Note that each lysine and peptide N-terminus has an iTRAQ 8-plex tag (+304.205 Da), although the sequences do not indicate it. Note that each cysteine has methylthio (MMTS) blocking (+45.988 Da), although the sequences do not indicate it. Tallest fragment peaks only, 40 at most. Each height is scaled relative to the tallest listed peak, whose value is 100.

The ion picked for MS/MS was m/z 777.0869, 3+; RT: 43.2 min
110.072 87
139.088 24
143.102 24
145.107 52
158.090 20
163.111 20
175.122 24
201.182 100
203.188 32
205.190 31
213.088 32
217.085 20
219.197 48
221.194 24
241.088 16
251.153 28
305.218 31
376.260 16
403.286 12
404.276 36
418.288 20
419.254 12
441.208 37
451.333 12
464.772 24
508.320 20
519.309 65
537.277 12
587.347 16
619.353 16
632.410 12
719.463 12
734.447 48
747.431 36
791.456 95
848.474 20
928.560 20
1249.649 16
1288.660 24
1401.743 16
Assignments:
| m/z | ion |
|---|---|
| 734.447 | y_4 |
| 791.456 | y_5 |
| 404.276 | b_1 |
| 519.309 | b_2 |
| 747.431 | b_4 |
| 848.474 | b_5 |
| 1288.660 | b_9 |
| 1401.743 | b_10 |
| 110.072 | imm H |
Peptide call: VDIDTPDIDIHGPEGK (secure, 99%)
Mods: only the fixed ones | Formula: C88[13C]14H165N25[15N]2O34 | Monoisotopic mass: 2328.2423 Da | Mass error: -1.5 ppm | Protein: Neuroblast differentiation-associated protein AHNAK (AHNAK, Q09666) | Position in protein: 4096-4111 | Taxon: Homo sapiens

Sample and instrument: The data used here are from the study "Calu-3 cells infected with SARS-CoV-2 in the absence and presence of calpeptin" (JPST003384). The sample was prepared from Homo sapiens. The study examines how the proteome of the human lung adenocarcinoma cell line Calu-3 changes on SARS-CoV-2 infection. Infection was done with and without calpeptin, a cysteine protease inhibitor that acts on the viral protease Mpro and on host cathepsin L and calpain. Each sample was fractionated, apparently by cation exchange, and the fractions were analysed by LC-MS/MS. Recorded for this sample: strain: Calu-3; material: cells. The protein sample was treated with trypsin for digestion. Source instrument: TripleTOF 5600.